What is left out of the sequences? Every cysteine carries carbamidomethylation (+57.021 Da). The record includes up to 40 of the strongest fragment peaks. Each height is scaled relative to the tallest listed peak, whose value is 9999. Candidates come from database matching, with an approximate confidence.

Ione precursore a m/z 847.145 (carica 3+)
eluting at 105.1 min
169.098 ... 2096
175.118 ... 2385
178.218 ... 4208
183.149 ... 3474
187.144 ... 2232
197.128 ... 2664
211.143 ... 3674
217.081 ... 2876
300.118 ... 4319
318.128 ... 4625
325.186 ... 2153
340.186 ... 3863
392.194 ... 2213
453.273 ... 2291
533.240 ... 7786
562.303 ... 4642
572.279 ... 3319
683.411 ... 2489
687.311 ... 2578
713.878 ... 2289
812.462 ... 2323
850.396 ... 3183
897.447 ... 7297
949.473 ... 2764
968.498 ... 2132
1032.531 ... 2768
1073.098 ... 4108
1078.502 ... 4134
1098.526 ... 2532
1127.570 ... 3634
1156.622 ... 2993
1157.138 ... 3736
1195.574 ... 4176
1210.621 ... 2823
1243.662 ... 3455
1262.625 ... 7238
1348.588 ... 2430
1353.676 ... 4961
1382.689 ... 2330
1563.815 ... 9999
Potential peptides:
* VKPAPLEIKPLPEWEELQAPVR	90%
Modifications: none
Molecular formula: C119H191N29O32
Monoisotopic mass: 2538.4210 Da
Matched intensity: 25%
Backbone bonds with an ion: 7 of 21
Protein match: GRB2-associated-binding protein 1 (GAB1, Q13480)
Species: Homo sapiens
Neutral mass: 2538.413 Da
Order not fixed by the main ion series: V1-K2, P3-K9, P10-L11, P12-E13, W14-E15, L17-V21
Fragment ions:
- 1563.815: y13
- 1353.676: y11
- 340.186: internal PLE
- 211.143: b2-17
- 1127.570: y9
- 1156.622: y20^2+
- 683.411: y6
- 175.118: y1
- 812.462: y7
Probable co-eluting peptide: SETITEEELVGLMNK [z=2] - b2 217.081, b3 318.128, y3 392.194, y9 1032.531, y11 1262.625

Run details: Taxon: Homo sapiens. Conditions of this sample: material: retinal pigment epithelium, organelle-enriched fraction; clinical group: early AMD (Minnesota Grading System stage 2). Digestion: trypsin. The experiment used Orbitrap Fusion Lumos as its mass spectrometer.